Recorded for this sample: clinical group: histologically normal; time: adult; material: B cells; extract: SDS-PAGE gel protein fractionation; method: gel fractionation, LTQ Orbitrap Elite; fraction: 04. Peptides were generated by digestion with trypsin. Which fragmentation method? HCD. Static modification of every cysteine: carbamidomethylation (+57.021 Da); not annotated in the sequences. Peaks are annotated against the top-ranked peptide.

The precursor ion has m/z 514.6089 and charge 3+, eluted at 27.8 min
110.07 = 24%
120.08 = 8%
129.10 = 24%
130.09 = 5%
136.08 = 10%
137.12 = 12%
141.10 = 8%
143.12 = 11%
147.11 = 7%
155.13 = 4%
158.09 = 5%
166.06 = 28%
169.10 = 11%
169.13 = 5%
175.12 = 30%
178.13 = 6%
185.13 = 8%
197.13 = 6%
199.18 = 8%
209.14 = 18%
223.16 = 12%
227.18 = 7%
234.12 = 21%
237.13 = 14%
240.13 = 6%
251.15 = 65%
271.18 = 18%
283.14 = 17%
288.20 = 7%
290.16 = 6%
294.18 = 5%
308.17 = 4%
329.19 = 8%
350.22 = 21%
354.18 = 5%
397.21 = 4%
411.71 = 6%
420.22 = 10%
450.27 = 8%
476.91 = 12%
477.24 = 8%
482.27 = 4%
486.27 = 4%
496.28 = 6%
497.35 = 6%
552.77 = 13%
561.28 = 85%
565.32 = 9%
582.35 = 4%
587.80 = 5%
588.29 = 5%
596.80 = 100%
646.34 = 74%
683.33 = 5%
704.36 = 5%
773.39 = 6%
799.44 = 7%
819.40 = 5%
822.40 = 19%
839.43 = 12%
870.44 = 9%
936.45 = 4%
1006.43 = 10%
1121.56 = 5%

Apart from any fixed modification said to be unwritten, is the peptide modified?
Nope.

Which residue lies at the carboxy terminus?
Arginine (R)

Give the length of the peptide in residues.
It has 14 residues.

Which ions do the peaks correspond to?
{"y1": 175.12, "y3": 329.19, "y5": 582.35, "y7": 839.43, "y7++": 420.22, "y8++": 477.24, "y10": 1121.56, "y10++": 561.28, "y11++": 596.80, "y12++": 646.34, "y13+++": 476.91, "b2": 251.15, "b3": 350.22, "y1-NH3": 158.09, "y5-NH3": 565.32, "y7-NH3": 822.40, "y7-NH3++": 411.71, "y8-NH3": 936.45, "y10-NH3++": 552.77, "y11-NH3++": 588.29, "a2": 223.16, "internal AP-CO": 141.10, "internal AP": 169.10, "internal HV-CO": 209.14, "internal HV": 237.13, "internal APA": 240.13, "internal PAN": 283.14, "internal HVA": 308.17, "internal APAN": 354.18, "imm(H)": 110.07}

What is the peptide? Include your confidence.
  IHVAPANPCPRPGR (0.99)